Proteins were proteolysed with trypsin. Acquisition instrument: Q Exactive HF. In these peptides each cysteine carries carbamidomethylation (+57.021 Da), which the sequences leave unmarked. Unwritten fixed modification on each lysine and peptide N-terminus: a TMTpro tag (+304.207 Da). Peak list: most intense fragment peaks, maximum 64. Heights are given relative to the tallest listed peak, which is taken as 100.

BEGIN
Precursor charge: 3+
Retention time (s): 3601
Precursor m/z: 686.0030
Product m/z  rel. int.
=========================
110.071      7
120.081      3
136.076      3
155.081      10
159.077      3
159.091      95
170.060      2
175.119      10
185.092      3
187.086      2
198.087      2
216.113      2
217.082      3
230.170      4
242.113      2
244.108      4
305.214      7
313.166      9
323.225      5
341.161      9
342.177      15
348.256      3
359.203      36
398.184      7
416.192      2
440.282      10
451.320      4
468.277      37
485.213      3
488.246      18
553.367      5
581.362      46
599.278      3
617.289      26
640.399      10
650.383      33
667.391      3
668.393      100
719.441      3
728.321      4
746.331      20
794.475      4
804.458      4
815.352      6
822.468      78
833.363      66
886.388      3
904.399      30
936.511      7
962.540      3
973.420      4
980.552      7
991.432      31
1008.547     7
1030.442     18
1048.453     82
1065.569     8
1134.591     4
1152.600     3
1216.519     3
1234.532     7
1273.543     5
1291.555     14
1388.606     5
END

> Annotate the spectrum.
136.076 [imm(Y)]; 155.081 [int. PG]; 159.077 [int. SA]; 159.091 [imm(W)]; 175.119 [y1]; 185.092 [int. SP]; 216.113 [int. GW-28]; 217.082 [int. SE]; 242.113 [int. SPG]; 244.108 [int. GW]; 305.214 [whole tag]; 341.161 [int. PGW]; 342.177 [y3-17]; 359.203 [y3]; 398.184 [int. PGWG]; 440.282 [a1]; 468.277 [b1]; 485.213 [int. PGWGS]; 488.246 [y4]; 553.367 [a2]; 581.362 [b2]; 599.278 [y5-18]; 617.289 [y5]; 640.399 [a3]; 650.383 [b3-18]; 668.393 [b3]; 728.321 [y6-18]; 746.331 [y6]; 794.475 [a5]; 804.458 [b5-18]; 815.352 [y7-18]; 822.468 [b5]; 833.363 [y7]; 886.388 [y8-18]; 904.399 [y8]; 973.420 [y9-18]; 980.552 [a6]; 991.432 [y9]; 1008.547 [b6]; 1030.442 [y10-18]; 1048.453 [y10]; 1065.569 [b7]; 1134.591 [b8-18]; 1152.600 [b8]; 1216.519 [y11-18]; 1234.532 [y11]; 1273.543 [y12-18]; 1291.555 [y12]; 1388.606 [y13]

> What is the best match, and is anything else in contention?
YLSPGWGSASEEEPSR
ID confidence: firm

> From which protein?
La ribonucleoprotein domain family, member 6 (Predicted) (Larp6, A6J549), residues 49 to 64.

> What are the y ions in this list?
y1, y3, y4, y5, y6, y7, y8, y9, y10, y11, y12 and y13.